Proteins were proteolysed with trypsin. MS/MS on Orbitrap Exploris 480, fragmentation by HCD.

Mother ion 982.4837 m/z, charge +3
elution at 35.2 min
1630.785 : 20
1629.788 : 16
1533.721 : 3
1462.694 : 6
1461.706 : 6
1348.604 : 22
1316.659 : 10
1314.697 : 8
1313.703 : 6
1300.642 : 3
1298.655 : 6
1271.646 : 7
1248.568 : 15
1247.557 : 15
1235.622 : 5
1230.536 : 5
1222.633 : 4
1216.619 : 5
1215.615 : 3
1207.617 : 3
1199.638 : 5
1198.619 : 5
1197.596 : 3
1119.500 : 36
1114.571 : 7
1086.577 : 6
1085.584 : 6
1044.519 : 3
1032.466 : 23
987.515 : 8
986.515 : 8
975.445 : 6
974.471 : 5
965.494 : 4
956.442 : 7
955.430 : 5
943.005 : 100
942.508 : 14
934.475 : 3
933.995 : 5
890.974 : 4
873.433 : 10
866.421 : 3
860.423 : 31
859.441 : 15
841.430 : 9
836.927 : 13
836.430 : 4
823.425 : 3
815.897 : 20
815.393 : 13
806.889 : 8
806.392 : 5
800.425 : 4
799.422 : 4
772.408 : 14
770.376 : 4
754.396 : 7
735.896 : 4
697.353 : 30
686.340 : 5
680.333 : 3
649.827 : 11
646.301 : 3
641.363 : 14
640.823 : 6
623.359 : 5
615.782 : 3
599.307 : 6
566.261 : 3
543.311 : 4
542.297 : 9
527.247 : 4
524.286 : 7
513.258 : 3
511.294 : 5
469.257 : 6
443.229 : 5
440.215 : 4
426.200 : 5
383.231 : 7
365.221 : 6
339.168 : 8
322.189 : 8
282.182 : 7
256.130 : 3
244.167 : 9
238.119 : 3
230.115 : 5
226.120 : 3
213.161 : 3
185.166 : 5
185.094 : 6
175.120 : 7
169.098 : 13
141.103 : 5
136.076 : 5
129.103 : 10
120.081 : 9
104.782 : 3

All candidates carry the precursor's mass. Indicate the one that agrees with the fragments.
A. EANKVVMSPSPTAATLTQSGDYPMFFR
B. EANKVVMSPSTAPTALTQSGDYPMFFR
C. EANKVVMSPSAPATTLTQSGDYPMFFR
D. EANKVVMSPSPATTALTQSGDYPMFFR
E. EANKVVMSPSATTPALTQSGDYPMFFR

Answer: E
b and y ion matches: 17 for A, 18 for B, 18 for C, 17 for D and 22 for E.

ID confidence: firm
Interpreted peaks:
120.08,Imm-F
136.08,Imm-Y
141.10,internal PA-28
169.10,internal PA
175.12,y1
185.09,internal SP
230.12,internal TQ
238.12,internal PSA-18
256.13,internal PSA
282.18,internal PAL
322.19,y2
383.23,internal TPAL
426.20,b4-17
443.23,b4
469.26,y3
511.29,internal PALTQ
513.26,b10-18^2
524.29,b5-18
542.30,b5
599.31,b12-18^2
623.36,b6-18
641.36,b6
649.83,b13-18^2
680.33,y5-17
697.35,y5
754.40,b7-18
772.41,b7
799.42,b16^2
806.39,y14-18^2
806.89,y14-17^2
815.39,y14^2
815.90,y14^2+i
841.43,b8-18
859.44,b8
860.42,y6
975.45,y7
1032.47,y8
1114.57,b11
1119.50,y9
1197.60,b12-18
1215.62,b12
1230.54,y10-17
1247.56,y10
1248.57,y10+i
1298.66,b13-18
1316.66,b13
1348.60,y11
1461.71,y12
1629.79,y14
1630.79,y14+i